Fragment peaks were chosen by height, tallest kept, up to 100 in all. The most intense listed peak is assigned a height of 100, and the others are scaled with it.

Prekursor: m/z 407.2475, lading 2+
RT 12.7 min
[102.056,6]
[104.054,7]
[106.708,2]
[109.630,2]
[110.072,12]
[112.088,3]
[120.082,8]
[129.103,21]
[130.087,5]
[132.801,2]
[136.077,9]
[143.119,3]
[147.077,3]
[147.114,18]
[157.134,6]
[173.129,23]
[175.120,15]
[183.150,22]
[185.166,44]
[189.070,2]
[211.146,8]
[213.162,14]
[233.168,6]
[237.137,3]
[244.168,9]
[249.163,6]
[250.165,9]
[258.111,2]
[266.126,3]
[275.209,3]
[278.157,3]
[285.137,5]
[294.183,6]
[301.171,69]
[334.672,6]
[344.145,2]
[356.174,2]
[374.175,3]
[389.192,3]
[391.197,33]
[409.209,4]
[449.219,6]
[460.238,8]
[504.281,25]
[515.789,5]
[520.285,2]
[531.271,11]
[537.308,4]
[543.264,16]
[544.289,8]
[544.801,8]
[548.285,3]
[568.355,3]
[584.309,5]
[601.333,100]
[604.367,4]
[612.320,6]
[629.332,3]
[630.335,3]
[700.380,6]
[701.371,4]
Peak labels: 102.06 immonium E | 112.09 immonium R-NH3 | 175.12 y1 | 183.15 internal-LP-CO | 185.17 a2 | 211.15 internal-LP | 213.16 b2 | 301.17 y5^2+ | 391.20 y3 | 504.28 y4 | 584.31 y5-NH3 | 601.33 y5
Ranked matches:
1) VLPISER (95%)
Calculated mass: 812.4756 Da; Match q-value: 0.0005; Precursor neutral mass: 812.480 Da

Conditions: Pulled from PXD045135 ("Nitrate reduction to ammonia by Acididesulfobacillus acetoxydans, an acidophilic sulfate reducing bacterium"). The sample analysed here came from Acididesulfobacillus acetoxydans. Experimental condition: strain: DSM 29876; material: cells; medium: anoxic basal medium with glycerol and yeast extract; time: mid-exponential phase; treatment: nitrate as electron acceptor (20 mM nitrate). The protease used was trypsin. The fragmentation method was HCD, and the measurements were made on Orbitrap Exploris 480.